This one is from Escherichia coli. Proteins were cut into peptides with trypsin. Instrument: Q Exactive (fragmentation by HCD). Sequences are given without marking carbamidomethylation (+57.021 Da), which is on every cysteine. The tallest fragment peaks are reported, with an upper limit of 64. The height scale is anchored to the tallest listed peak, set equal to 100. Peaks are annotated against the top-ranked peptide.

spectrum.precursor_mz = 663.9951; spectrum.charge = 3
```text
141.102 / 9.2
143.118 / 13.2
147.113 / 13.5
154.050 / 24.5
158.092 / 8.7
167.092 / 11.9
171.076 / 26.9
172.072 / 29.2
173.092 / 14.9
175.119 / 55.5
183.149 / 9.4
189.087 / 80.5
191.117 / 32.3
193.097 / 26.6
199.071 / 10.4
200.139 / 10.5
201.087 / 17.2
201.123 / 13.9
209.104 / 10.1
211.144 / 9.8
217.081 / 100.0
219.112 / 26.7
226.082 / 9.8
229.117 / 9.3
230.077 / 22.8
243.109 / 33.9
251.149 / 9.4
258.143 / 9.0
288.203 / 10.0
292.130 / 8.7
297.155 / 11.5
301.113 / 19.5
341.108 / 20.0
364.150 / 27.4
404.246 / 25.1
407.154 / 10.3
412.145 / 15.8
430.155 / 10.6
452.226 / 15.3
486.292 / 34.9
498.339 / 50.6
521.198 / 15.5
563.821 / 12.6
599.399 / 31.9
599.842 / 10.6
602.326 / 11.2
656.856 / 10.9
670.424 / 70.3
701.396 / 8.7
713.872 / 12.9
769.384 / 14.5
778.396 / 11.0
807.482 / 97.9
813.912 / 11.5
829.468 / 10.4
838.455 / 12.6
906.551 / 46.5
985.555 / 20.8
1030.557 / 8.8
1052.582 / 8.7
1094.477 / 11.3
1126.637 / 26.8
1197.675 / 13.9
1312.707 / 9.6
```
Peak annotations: -
Proposed peptide: no confident match
Precursor neutral mass: 1988.963 Da